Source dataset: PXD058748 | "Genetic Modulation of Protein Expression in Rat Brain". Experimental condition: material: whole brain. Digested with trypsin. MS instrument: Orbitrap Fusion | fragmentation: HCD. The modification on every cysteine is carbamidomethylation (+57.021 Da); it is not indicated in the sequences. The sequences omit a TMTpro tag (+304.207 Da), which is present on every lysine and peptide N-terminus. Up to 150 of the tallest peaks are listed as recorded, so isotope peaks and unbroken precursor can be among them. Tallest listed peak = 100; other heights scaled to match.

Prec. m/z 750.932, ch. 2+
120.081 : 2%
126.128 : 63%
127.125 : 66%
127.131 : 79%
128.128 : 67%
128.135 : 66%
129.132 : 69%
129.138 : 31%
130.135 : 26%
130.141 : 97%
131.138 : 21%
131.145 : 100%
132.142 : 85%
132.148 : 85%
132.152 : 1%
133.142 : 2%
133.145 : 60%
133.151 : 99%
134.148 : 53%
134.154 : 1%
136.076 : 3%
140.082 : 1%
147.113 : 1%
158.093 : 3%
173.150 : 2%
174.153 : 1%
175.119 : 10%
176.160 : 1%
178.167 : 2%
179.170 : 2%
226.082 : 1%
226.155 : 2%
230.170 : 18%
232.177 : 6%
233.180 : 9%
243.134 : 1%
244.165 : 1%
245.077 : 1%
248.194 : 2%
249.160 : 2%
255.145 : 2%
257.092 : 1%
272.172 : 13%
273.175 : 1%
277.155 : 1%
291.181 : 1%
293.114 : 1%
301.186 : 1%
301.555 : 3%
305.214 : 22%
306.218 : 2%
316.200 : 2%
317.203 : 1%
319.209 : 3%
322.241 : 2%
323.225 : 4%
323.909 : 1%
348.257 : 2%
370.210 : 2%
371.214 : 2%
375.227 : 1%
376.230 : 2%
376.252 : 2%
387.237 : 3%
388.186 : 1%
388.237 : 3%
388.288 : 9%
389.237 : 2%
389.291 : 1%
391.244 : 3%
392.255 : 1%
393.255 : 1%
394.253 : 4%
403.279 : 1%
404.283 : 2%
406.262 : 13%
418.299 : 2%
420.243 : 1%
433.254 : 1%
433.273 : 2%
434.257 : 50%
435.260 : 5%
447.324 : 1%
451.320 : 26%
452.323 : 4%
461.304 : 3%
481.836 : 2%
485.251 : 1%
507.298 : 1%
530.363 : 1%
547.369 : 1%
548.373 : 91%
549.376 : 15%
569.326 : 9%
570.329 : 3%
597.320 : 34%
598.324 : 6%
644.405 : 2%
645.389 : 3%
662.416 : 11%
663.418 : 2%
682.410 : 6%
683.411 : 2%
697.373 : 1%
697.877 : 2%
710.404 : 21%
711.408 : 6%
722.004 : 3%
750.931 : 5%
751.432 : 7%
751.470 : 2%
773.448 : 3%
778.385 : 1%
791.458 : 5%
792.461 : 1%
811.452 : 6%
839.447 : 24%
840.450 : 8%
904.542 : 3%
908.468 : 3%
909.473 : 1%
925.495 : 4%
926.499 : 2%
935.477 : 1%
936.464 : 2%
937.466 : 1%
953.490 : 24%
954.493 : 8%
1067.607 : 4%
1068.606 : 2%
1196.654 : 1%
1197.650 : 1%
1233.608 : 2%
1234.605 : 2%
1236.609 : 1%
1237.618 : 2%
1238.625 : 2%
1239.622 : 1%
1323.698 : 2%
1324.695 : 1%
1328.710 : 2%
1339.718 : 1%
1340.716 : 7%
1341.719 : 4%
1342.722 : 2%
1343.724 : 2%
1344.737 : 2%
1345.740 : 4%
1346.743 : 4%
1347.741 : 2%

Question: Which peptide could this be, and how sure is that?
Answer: EYLENPK (confidence 0.99)

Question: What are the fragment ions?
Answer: tag reporter at 126.128, tag reporter at 127.125, tag reporter at 127.131, tag reporter at 128.128, tag reporter at 128.135, tag reporter at 129.132, tag reporter at 129.138, tag reporter at 130.135, tag reporter at 130.141, tag reporter at 131.138, tag reporter at 131.145, tag reporter at 132.142, tag reporter at 132.148, tag reporter at 132.152, tag reporter at 133.142, tag reporter at 133.145, tag reporter at 133.151, tag reporter at 134.148, tag reporter at 134.154, Y immonium at 136.076, internal-LE at 243.134, internal-YL-CO at 249.160, internal-YL at 277.155, cleaved tag at 305.214, cleaved tag iso1 at 306.218, a(1) at 406.262, b(1) at 434.257, b(1) iso1 at 435.260, y(1) at 451.320, y(1) iso1 at 452.323, y(2)-H2O at 530.363, y(2) at 548.373, y(2) iso1 at 549.376, a(2) at 569.326, a(2) iso1 at 570.329, b(2) at 597.320, b(2) iso1 at 598.324, y(3)-H2O at 644.405, y(3)-NH3 at 645.389, y(3) at 662.416, y(3) iso1 at 663.418, a(3) at 682.410, a(3) iso1 at 683.411, b(3) at 710.404, b(3) iso1 at 711.408, precursor++ at 750.931, precursor++ iso1 at 751.432, y(4)-H2O at 773.448, y(4) at 791.458, y(4) iso1 at 792.461, a(4) at 811.452, b(4) at 839.447, b(4) iso1 at 840.450, y(5) at 904.542, a(5) at 925.495, a(5) iso1 at 926.499, b(5)-H2O at 935.477, b(5)-NH3 at 936.464, b(5)-NH3 iso1 at 937.466, b(5) at 953.490, b(5) iso1 at 954.493, y(6) at 1067.607, y(6) iso1 at 1068.606

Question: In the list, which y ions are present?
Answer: y1, y2, y3, y4, y5 and y6.

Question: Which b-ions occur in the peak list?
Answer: b1, b2, b3, b4 and b5.

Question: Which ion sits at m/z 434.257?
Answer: The peak at m/z 434.257 belongs to b(1), i.e. the first residue (E), charge 1+.